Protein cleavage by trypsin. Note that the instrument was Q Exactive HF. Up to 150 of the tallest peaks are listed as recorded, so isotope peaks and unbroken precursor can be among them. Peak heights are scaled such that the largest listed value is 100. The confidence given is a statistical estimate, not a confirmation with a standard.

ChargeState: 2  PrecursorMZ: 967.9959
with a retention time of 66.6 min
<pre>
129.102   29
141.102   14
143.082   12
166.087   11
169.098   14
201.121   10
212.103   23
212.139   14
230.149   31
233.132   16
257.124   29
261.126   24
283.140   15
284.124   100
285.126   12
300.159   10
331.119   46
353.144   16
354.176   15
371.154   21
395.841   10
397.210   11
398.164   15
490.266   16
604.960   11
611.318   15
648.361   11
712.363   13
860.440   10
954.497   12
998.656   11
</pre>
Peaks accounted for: 166.087 (y1 +F) | 611.318 (y5) | 712.363 (y6 +T) | 954.497 (y8 +EL) | 143.082 (b2 +AA) | 257.124 (b3 +N) | 354.176 (b4 +P)
Possible peptides: {"AANPADSLGLAELTKM[Oxidation]LGF": 0.85, "anything else": 0.15}
Formula: C85H139N21O28S | Monoisotopic mass: 1933.9819 Da | Bonds covered: 7 of 18 | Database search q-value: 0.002 | Specificity: one end was not made by the enzyme